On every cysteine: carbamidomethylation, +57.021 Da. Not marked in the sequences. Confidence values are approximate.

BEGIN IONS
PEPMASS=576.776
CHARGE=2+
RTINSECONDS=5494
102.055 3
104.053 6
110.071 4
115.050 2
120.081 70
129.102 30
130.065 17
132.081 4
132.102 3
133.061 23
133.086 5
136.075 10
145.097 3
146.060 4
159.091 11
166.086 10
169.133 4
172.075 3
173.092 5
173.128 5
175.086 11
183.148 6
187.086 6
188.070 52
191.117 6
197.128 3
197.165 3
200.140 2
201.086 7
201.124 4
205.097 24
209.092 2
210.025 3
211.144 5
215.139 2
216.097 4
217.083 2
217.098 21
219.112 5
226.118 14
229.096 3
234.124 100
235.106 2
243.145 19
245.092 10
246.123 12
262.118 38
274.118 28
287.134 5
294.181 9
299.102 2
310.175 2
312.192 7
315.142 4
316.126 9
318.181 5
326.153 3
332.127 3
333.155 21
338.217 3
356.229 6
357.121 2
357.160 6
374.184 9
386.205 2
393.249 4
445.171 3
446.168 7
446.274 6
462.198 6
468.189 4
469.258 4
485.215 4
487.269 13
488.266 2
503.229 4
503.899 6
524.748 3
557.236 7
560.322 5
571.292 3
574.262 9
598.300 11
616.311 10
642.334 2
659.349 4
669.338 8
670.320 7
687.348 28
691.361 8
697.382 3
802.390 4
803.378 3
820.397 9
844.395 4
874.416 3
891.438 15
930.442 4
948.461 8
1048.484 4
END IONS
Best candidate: NFAEMNKLW
Probability correct: 99%
Theoretical neutral mass: 1151.5434 Da; Intensity explained: 45%; Backbone bonds with an ion: 7 of 8; Protein: Vacuolar protein sorting-associated protein 35 (VPS35, Q96QK1); Residues: 186-194; Organism: Homo sapiens; Neutral mass: 1151.537 Da; Residues whose order the peaks leave open: N1-F2
Identified fragments: 102.055 Imm-E; 104.053 Imm-M; 120.081 Imm-F; 159.091 Imm-W; 187.086 y1-H2O; 205.097 y1; 234.124 a2; 245.092 b2-NH3; 262.118 b2; 315.142 b3-H2O; 316.126 b3-NH3; 318.181 y2; 332.127 internal AEM; 333.155 b3; 356.229 internal NKL; 374.184 internal MNK; 445.171 b4-NH3; 446.168 internal AEMN; 446.274 y3; 462.198 b4; 487.269 internal MNKL; 503.229 internal EMNK; 560.322 y4; 691.361 y5; 802.390 y6-H2O; 803.378 y6-NH3; 820.397 y6; 874.416 y7-NH3; 891.438 y7; 930.442 b8-H2O; 948.461 b8

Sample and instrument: The sample under study is from Homo sapiens. Conditions of this sample: material: prefrontal cortex, sarkosyl-insoluble filament extract; clinical group: FTLD-TDP type C; extract: sarkosyl-insoluble, chymotrypsin digest; fraction: 1. The peptides result from digestion with chymotrypsin. Instrument: Q Exactive Plus (fragmentation by HCD).